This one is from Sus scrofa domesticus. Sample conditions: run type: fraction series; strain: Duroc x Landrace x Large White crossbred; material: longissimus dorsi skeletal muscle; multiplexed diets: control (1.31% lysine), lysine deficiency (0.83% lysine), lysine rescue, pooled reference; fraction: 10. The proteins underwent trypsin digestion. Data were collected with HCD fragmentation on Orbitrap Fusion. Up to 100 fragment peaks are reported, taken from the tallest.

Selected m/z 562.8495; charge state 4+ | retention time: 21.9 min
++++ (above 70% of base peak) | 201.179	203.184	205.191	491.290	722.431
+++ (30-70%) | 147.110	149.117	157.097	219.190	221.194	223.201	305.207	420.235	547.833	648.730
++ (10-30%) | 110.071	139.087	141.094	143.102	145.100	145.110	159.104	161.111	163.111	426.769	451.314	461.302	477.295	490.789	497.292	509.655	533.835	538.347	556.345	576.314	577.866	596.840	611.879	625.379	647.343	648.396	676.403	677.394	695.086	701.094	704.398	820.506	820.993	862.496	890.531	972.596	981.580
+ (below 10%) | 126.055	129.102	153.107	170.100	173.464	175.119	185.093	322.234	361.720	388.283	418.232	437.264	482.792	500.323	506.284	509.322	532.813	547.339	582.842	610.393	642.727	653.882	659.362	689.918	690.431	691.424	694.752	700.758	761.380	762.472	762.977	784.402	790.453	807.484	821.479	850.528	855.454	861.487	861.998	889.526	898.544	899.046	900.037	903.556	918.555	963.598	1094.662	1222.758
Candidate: [iTRAQ8plex]-DK[iTRAQ8plex]EIK[iTRAQ8plex]PSSK[iTRAQ8plex]
ID confidence: 0.99
Calculated monoisotopic mass: 2247.3873 Da; Mass error: -8.2 ppm; Explained intensity: 24%; Order taken from the database: none
Fragment annotation: y4²⁺ 361.720, b1 420.235, b2²⁺ 426.769, y1 451.314, b3²⁺ 491.290, b5³⁺ 509.655, y2 538.347, b4²⁺ 547.833, y5²⁺ 577.866, y8³⁺ 610.393, y3 625.379, y7-H2O²⁺ 689.918, y7-NH3²⁺ 690.431, y4 722.431, b8-H2O²⁺ 890.531, b3 981.580, b4 1094.662